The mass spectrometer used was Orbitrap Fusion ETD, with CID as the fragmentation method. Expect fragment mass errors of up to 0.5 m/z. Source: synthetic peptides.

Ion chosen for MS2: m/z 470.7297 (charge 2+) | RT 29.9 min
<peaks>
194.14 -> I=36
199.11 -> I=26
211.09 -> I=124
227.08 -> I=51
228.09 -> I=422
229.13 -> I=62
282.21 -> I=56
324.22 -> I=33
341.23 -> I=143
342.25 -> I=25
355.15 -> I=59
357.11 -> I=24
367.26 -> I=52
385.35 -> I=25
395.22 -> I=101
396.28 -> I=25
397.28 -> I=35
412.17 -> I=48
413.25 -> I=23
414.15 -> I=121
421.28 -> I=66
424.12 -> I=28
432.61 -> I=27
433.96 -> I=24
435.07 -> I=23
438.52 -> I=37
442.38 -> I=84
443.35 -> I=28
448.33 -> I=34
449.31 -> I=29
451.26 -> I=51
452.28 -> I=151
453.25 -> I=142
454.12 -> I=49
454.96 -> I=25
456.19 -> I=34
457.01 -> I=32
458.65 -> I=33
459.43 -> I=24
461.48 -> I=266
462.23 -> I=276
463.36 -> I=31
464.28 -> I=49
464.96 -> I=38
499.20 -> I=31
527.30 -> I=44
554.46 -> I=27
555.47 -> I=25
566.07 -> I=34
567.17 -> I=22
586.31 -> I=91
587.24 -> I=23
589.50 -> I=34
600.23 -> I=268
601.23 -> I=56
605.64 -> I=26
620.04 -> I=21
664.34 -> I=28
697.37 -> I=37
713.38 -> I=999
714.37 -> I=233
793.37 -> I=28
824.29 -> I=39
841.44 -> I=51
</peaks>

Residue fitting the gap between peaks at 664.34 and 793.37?
Observed difference: 129.03. Matching residue: glutamate (E). Residue mass: 129.04.

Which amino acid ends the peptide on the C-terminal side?
E = glutamate.

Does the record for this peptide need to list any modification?
No, none to report.

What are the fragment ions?
  713.38 y5
  228.09 b2
  600.23 y4
  461.48 prec-H2O 2+
  714.37 y5 isotope
  341.23 b3
  211.09 b2-NH3
  414.15 y3
  601.23 y4 isotope
  841.44 y6
  527.30 b4
  324.22 b3-NH3
  793.37 b6
  664.34 b5

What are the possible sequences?
VQLWHEE
Confidence: secure, 99%
Lower-ranked matches: n/a

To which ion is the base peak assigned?
The ion observed at m/z 713.38 is y5. It represents the last 5 residues (LWHEE), charge 1+.

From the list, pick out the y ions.
y3, y4, y5 and y6.

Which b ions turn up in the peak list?
b2, b3, b4, b5 and b6.